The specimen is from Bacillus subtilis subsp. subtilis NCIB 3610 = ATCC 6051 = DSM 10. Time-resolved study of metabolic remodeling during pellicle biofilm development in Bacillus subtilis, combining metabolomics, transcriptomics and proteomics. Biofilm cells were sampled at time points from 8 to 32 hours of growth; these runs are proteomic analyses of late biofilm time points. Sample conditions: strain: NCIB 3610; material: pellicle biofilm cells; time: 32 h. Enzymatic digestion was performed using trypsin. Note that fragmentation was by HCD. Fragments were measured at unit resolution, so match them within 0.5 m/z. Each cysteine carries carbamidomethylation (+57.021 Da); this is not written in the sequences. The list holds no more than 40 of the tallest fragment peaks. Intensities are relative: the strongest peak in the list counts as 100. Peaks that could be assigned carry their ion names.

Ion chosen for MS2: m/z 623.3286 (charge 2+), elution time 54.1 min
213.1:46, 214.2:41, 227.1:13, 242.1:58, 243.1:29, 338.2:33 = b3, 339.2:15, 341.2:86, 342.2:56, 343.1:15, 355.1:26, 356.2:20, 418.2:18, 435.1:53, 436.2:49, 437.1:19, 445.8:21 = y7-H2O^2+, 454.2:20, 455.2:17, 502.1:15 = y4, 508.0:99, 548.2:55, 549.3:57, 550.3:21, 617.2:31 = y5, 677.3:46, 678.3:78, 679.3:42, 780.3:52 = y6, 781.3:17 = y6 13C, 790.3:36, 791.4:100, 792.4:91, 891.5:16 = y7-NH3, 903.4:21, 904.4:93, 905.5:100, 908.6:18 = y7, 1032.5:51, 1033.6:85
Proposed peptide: [-17.0265]-QLLQYDDVLR (probable, 90%)
PTMs: cyclisation to pyroglutamate on the N-terminus
Molecular formula: C56H88N14O18
Monoisotopic mass: 1244.6401 Da
Precursor error: +2.0 ppm
Explained intensity: 12%
Protein: Protein translocase subunit SecA (secA, P28366)
Protein's organism: Bacillus subtilis
Measured neutral mass: 1244.643 Da
Order not fixed by the main ion series: Q1-L3, D7-R10